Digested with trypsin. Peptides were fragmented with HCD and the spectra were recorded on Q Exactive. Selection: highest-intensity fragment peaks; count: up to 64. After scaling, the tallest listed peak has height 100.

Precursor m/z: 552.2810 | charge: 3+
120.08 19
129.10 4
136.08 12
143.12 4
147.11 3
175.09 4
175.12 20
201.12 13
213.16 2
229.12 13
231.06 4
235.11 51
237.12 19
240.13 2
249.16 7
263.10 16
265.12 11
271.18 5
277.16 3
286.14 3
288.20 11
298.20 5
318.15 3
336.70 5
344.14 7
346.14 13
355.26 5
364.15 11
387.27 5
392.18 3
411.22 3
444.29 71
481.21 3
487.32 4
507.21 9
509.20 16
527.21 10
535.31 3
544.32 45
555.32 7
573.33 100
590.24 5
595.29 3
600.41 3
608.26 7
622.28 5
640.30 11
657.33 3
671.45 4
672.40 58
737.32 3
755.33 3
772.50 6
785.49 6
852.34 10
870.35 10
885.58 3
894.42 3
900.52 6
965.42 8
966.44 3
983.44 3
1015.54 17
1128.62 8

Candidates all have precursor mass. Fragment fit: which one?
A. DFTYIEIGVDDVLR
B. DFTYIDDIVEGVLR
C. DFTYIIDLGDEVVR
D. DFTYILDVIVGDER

It's B: DFTYIDDIVEGVLR. Counting the matched b and y ions gives 9 for A, 18 for B, 7 for C and 7 for D.

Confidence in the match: 99%
Peaks accounted for:
  120.08 imm. F
  136.08 imm. Y
  175.12 y1
  201.12 internal ID-CO
  213.16 internal IV
  229.12 internal ID
  231.06 internal DD
  235.11 a2
  237.12 internal TY-CO
  249.16 internal YI-CO
  263.10 b2
  265.12 internal TY
  271.18 y2-NH3
  277.16 internal YI
  286.14 internal VEG
  288.20 y2
  336.70 y6(2+)
  344.14 internal IDD
  346.14 b3-H2O
  364.15 b3
  387.27 y3
  392.18 internal YID
  444.29 y4
  507.21 internal YIDD
  509.20 b4-H2O
  527.21 b4
  555.32 y5-H2O
  573.33 y5
  622.28 b5-H2O
  640.30 b5
  672.40 y6
  737.32 b6-H2O
  755.33 b6
  785.49 y7
  852.34 b7-H2O
  870.35 b7
  900.52 y8
  965.42 b8-H2O
  983.44 b8
  1015.54 y9
  1128.62 y10